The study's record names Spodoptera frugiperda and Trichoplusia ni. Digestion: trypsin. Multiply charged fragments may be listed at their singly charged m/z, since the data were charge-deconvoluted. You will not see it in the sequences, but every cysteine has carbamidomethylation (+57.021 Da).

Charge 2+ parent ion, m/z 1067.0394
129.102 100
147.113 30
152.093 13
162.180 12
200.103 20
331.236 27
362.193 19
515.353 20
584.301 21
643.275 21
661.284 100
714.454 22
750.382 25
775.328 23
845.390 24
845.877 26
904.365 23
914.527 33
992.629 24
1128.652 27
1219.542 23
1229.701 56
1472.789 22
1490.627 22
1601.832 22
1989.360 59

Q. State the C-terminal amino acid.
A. K (lysine).

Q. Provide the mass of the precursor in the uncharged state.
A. M = (m/z − 1.00728) × 2 = 2132.064 Da.

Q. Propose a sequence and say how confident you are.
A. (pyro)-QEYKENETTLAEAQALAIK (very high, 99%)

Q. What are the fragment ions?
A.
  147.113 y1
  331.236 y3
  515.353 y5
  714.454 y7
  914.527 y9
  1128.652 y11
  1229.701 y12
  1472.789 y14
  1601.832 y15
  661.284 b5
  775.328 b6
  904.365 b7
  1219.542 b10
  845.390 b15^2
  129.102 y1-H2O
  643.275 b5-H2O
  200.103 int. AQ

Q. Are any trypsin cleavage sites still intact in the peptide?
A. 1: after K4.

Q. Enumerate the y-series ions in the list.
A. y1, y3, y5, y7, y9, y11, y12, y14 and y15.

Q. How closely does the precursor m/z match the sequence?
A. The theoretical m/z is 1067.0391, which gives an error of +0.2 ppm.

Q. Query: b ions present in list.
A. b5, b6, b7, b10 and b15.